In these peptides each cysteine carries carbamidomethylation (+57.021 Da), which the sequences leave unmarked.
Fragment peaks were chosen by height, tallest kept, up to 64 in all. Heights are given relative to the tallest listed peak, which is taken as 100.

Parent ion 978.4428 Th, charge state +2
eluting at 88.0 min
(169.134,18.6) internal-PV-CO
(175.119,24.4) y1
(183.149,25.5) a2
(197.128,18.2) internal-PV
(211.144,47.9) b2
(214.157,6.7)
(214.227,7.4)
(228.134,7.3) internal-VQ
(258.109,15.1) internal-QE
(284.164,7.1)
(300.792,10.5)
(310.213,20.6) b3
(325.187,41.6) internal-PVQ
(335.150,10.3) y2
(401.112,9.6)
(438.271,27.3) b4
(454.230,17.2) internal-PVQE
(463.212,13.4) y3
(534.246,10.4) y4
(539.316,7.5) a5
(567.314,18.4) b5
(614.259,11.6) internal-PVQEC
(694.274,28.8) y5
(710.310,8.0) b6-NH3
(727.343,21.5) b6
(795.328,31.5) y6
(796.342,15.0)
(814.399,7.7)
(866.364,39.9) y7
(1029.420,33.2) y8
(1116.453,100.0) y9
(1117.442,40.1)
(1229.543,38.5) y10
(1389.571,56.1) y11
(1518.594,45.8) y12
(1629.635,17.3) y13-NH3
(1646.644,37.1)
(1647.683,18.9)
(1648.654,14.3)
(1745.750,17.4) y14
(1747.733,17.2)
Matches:
1) LPVQECLSYATCAQCR: confident, 99%
Mods: only the fixed ones | Share of listed intensity explained: 80% | From protein: Plexin-B2 (Plxnb2, A6K7K6) | Organism: Rattus norvegicus | Precursor neutral mass: 1954.871 Da | Order not shown by the fragments: L1-P2

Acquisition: organism=Rattus norvegicus. Sample details: strain: Sprague-Dawley; material: liver; treatment: none (standard diet alone); dose: 0 mg/kg body weight; medium: standard diet; time: 12 weeks. The proteins were cleaved with trypsin. The measurements used Q Exactive as the mass spectrometer and HCD for fragmentation.